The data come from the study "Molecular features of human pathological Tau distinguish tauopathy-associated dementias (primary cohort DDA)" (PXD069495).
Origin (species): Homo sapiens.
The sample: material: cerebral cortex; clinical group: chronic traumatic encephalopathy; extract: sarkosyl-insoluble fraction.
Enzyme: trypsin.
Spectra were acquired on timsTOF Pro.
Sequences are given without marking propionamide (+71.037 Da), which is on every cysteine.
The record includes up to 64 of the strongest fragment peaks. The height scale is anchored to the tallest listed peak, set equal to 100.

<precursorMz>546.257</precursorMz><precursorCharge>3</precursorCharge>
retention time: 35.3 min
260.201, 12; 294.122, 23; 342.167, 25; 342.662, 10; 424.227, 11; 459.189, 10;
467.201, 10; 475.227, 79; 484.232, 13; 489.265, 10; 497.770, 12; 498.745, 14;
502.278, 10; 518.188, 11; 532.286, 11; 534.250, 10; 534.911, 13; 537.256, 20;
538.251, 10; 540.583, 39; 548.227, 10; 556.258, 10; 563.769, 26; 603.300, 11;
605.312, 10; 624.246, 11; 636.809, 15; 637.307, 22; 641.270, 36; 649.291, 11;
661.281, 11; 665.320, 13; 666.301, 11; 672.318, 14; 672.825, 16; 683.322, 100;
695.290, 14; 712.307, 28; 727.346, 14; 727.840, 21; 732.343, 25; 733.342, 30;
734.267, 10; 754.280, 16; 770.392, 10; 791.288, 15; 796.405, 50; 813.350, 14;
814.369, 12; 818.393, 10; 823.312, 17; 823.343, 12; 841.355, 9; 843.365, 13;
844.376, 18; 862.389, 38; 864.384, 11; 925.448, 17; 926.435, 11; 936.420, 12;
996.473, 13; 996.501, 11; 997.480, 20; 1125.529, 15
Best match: (fo)-HQAFEAELHANADR
Confidence: moderate
Precursor neutral mass: 1635.749 Da
Marked peaks:
mz,ion
294.122,b2
342.167,y6²⁺
475.227,y4
498.745,y9²⁺
540.583,precursor-NH3³⁺
624.246,b5-NH3
636.809,y11²⁺
637.307,y11²⁺ isotope
641.270,b5
665.320,y6-H2O
666.301,y6-NH3
672.318,y12²⁺
672.825,y12²⁺ isotope
683.322,y6
695.290,b6-NH3
712.307,b6
727.346,y13-H2O²⁺
727.840,y13-NH3²⁺
796.405,y7
813.350,a7
823.343,b7-H2O
841.355,b7
925.448,y8
936.420,b8-H2O
996.473,y9
1125.529,y10